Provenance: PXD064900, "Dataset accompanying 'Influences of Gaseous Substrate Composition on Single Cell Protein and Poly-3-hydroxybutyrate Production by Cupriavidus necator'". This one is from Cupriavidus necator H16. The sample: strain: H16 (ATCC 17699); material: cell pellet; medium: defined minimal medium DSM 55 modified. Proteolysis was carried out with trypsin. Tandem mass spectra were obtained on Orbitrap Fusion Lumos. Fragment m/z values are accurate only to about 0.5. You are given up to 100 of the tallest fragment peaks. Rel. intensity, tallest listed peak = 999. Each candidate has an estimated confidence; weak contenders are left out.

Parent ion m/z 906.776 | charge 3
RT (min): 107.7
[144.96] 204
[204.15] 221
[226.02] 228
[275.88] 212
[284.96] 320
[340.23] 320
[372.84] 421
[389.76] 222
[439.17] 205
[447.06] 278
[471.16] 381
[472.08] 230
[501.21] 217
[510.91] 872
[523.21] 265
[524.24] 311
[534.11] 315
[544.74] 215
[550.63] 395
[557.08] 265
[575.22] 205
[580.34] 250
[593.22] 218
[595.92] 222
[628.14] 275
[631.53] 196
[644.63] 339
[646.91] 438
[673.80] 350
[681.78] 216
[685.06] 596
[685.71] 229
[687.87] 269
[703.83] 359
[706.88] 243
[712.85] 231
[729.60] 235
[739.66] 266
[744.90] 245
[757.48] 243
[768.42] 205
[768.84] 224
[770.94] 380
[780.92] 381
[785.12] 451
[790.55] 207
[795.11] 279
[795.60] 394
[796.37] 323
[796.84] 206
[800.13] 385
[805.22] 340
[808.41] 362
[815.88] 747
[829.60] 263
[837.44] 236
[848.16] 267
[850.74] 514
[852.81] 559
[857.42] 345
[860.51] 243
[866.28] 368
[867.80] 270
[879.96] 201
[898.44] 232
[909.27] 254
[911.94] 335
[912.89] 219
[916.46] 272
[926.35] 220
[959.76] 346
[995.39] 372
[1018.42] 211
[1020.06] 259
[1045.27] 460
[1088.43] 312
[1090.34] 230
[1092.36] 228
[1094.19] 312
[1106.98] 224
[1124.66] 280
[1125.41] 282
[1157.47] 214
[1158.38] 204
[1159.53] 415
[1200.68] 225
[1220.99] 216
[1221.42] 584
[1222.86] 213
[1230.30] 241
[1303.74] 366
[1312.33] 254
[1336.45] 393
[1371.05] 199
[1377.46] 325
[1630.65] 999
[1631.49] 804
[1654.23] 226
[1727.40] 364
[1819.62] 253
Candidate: SGLQGDATATSVPGVFAAGDVQDHVYR (90%)
Modifications: none | Calculated mass: 2717.3045 Da | Intensity explained: 19% | Bond coverage: 10 of 26 | Neutral mass: 2717.306 Da | Order not shown by the fragments: S1-G2, L3-A7, S11-P13, G14-V15, A18-D20, V21-R27
Peak labels:
- y7, 916.46
- y10, 1159.53
- y10 2+, 580.34
- y11, 1230.30
- y12, 1377.46
- y17 2+, 909.27
- y18 2+, 959.76
- y19 2+, 995.39
- y20 2+, 1045.27
- b2, 144.96
- b13 2+, 593.22
- b16 2+, 744.90
- y4-NH3, 557.08
- y15 2+ or b18 2+, 815.88
- y9 or b12, 1088.43
- y15 or b18, 1630.65